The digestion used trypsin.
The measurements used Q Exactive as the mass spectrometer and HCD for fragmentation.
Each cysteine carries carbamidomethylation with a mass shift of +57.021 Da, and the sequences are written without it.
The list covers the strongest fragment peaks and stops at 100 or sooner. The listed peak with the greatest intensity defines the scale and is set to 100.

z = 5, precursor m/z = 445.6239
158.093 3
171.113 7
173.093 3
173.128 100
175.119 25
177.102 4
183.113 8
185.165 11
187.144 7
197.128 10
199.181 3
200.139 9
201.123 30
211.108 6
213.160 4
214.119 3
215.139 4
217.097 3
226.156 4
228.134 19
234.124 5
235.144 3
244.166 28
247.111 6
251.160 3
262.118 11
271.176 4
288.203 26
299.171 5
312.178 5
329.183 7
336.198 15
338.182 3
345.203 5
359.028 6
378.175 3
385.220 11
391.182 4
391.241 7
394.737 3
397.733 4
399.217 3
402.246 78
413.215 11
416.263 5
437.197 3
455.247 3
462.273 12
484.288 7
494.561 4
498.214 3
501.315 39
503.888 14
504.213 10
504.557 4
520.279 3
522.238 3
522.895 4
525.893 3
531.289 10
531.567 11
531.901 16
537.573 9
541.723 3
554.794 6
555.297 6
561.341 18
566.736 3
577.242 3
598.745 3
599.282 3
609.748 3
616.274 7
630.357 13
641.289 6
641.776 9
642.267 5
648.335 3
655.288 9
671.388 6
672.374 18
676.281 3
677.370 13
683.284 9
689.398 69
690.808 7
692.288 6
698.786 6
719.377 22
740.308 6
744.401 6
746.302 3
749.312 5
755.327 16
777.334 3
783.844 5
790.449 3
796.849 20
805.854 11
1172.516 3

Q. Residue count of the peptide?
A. Its length is 19 residues.

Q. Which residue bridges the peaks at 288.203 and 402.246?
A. The step is 114.043; asparagine (N) has residue mass 114.043 and matches it.

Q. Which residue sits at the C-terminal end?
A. Arginine (R)

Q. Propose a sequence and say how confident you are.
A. LNFSHGSHEYHAETIVNIR
How sure: 0.99

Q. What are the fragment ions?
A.
mz,ion
402.246,y3
501.315,y4
288.203,y2
175.119,y1
796.849,b14-H2O++
228.134,b2
755.327,b13++
503.888,b13+++
385.220,y3-NH3
805.854,b14++
655.288,b11++
537.573,b14+++
200.139,a2
690.808,b12++
484.288,y4-NH3
211.108,b2-NH3
271.176,y2-NH3
158.093,y1-NH3
437.197,b11+++
251.160,y4++
1172.516,b10
Looks chimeric with: FNVDLQR/2 at m/z 446.24, with b2 262.118, y3 416.263, y4 531.289, y5 630.357, y6 744.401